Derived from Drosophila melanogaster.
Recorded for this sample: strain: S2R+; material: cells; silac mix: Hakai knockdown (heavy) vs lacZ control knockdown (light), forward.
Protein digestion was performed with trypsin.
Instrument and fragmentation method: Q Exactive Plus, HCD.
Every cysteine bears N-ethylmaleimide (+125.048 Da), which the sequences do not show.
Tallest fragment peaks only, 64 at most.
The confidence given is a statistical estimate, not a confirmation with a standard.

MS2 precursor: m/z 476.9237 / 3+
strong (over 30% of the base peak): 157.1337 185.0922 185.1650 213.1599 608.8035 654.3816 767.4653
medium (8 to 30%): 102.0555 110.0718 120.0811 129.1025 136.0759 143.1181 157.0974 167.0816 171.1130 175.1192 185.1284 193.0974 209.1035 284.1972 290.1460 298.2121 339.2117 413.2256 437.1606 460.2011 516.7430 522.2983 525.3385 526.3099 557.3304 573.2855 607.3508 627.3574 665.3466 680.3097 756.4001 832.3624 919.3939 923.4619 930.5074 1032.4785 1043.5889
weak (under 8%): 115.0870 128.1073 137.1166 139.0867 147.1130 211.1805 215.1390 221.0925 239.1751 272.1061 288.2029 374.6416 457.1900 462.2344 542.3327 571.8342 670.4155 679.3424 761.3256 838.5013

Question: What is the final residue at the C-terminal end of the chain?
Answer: Arginine (R)

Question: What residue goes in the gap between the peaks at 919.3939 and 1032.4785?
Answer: Spacing 113.0846 -> leucine or isoleucine (L/I), residue mass 113.0841.

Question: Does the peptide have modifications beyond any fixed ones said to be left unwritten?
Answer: No, none to report.

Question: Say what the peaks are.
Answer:
175.1192,y(1)
185.1650,a(2)
213.1599,b(2)
284.1972,b(3)
290.1460,y(2)
298.2121,int(LAI)
460.2011,y(7) 2+
516.7430,y(8) 2+
573.2855,y(9) 2+
608.8035,y(10) 2+
665.3466,y(11) 2+
761.3256,y(5)
832.3624,y(6)
919.3939,y(7)
1032.4785,y(8)

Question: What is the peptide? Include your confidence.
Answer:
  VLAILSACKDDR (very high)